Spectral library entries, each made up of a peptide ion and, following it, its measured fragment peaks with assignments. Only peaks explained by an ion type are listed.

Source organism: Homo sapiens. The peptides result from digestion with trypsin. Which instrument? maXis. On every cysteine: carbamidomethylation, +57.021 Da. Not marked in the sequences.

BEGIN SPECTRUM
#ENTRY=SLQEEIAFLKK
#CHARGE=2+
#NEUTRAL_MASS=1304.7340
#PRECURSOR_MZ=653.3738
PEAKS
201.1230(4.6) b2
329.1860(14.2) b3
388.2900(5.6) y3
500.2340(8.7) int LQEE
535.3700(11.7) y4
544.3120(14.9) y9-H2O++
544.8060(46.3) y9-NH3++
587.2620(5.3) b5
606.3960(36.0) y5
609.8610(14.2) y10++
682.3500(4.9) b6-H2O
719.4780(9.6) y6
771.3960(5.4) b7
848.5250(25.3) y7
977.5660(52.9) y8
1088.6110(12.2) y9-NH3
1105.6310(63.6) y9
1305.7440(100.0) p
END SPECTRUM
Posterior probability: 99%